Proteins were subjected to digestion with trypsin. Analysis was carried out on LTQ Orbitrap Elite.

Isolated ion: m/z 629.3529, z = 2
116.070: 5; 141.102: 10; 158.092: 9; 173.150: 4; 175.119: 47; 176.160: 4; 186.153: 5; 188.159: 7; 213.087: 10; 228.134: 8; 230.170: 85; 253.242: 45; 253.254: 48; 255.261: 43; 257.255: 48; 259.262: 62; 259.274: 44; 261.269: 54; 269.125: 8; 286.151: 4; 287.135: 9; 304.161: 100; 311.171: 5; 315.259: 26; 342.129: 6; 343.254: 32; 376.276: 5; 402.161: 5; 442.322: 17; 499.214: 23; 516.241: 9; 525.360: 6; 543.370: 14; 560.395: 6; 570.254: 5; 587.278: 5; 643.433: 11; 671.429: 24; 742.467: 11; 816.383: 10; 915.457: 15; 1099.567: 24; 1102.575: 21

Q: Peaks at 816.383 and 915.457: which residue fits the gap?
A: The peaks are 99.074 apart, matching valine (V) with residue mass 99.068.

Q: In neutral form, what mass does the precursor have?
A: Using (m/z − 1.00728) × 2, the mass is 1256.691 Da.

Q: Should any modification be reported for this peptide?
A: Yes, modified as follows: a TMT 6/10/11-plex tag on the N-terminus.

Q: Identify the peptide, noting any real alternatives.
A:
* (+229.16)-IVTQAPDER [almost certain, 99%]

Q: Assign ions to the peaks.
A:
304.161  y2
230.170  cleaved tag
175.119  y1
343.254  b1
315.259  a1
671.429  b4
499.214  y4-17
442.322  b2
915.457  y8
543.370  b3
742.467  b5
643.433  a4
816.383  y7
158.092  y1-17
516.241  y4
287.135  y2-17
525.360  b3-18
342.129  internal PDE
402.161  y3-17
570.254  y5-17
587.278  y5
286.151  y2-18

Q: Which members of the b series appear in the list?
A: b1, b2, b3, b4 and b5.

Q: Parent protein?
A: Uncharacterized protein (MGAL_10B085626, A0A8B6GBM6), residues 190 to 198.